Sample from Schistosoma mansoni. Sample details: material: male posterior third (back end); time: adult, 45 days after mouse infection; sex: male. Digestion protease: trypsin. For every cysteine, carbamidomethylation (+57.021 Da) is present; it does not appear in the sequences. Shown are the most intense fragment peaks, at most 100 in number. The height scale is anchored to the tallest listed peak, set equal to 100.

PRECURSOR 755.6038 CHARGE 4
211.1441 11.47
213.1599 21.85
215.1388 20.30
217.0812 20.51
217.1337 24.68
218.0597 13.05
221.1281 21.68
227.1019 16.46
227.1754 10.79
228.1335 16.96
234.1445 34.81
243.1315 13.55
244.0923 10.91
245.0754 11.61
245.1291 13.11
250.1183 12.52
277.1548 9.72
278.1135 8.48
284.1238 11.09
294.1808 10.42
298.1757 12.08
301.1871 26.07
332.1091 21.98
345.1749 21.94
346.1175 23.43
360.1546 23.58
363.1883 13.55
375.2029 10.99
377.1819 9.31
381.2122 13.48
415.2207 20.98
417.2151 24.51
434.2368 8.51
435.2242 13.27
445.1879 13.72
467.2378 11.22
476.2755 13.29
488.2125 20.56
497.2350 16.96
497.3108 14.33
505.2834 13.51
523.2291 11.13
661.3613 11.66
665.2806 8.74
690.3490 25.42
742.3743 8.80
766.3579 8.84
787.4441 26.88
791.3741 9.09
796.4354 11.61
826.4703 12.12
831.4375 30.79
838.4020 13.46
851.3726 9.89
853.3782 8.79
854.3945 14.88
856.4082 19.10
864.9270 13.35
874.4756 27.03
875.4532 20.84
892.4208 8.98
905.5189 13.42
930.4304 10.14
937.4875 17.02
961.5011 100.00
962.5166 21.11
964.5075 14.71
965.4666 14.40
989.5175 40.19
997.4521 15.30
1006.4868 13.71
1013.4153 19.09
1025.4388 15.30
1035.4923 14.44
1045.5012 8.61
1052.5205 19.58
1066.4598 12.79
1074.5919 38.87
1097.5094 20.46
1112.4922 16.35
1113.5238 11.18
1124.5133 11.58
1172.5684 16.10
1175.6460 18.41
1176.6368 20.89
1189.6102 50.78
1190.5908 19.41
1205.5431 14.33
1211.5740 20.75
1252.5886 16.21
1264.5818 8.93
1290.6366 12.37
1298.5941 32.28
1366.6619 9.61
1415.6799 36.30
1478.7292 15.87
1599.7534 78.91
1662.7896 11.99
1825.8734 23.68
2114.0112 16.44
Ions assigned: 234.1445: y2+ +SK, 363.1883: y3+ +E, 476.2755: y4+ +I, 937.4875: y8+, 1052.5205: y9+ +D, 1415.6799: y12+ +PEH, 1599.7534: y14+ +PS, 964.5075: y17++ +TVK, 1252.5886: y21++, 332.1091: b3+ +SDE, 345.1749: y3-H2O+, 1035.4923: y9-NH3+, 1172.5684: y10-NH3+, 791.3741: y14-H2O++
Best match: SDESPFDQWTVKPSPEHDSFQVIESK, strong
Molecular formula: C134H195N33O47
Calculated monoisotopic mass: 3018.3883 Da
Matched intensity: 18%
Bonds covered: 10 of 25
Stretches of unproven order: S1-E3, S4-P5, F6-W9, T10-K12, P13-S14, P15-H17, S19-V22, S25-K26